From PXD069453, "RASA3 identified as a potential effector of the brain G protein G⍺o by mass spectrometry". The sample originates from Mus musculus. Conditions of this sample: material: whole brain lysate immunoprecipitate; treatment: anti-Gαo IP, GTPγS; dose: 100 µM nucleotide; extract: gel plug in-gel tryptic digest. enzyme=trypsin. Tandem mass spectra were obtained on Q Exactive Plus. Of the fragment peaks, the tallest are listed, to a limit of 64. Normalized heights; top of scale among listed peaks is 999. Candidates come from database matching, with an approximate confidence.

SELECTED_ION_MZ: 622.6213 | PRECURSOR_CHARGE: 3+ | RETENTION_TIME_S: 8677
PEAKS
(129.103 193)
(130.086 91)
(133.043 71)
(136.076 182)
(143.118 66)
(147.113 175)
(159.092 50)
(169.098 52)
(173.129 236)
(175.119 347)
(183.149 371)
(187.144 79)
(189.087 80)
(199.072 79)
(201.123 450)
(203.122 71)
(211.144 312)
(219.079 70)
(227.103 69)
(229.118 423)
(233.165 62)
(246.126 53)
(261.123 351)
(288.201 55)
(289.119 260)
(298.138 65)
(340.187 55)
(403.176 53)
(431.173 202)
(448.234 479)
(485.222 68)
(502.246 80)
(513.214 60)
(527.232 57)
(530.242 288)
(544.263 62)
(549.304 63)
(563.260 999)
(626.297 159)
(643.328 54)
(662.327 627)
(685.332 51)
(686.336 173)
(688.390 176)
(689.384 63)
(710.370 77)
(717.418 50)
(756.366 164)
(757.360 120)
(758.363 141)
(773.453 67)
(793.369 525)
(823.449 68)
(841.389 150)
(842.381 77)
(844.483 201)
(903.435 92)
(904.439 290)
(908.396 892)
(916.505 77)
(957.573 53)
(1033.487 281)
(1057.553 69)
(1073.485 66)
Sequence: VGC[Carbamidomethyl]NVLDTVDMVDC[Carbamidomethyl]LR
Conf.: very strong, 99%
Modifications: carbamidomethylation on C3 and carbamidomethylation on C14
Formula: C75H128N22O27S3
Mass error: -3.2 ppm
Bonds covered: 11 of 15
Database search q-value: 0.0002
Observed mass: 1864.842 Da
Residues whose order the peaks leave open: V1-N4, T8-V9
Peak annotations: y_1 +R = 175.119 | y_2 +L = 288.201 | y_3 +C[Carbamidomethyl] = 448.234 | y_4 +D = 563.260 | y_5 +V = 662.327 | y_6 +M = 793.369 | y_7 +D = 908.396 | b_4 = 431.173 | b_5 +V = 530.242 | b_6 +L = 643.328 | b_7 +D = 758.363 | b_10 +TVD = 1073.485 | b_5-NH3 = 513.214 | b_6-NH3 = 626.297 | b_8-H2O = 841.389 | b_8-NH3 = 842.381 | a_2 = 129.103 | a_4 = 403.176 | a_5 = 502.246 | int(TV-CO) = 173.129 | int(TV) = 201.123 | int(LD) = 229.118 | C(cam) immonium = 133.043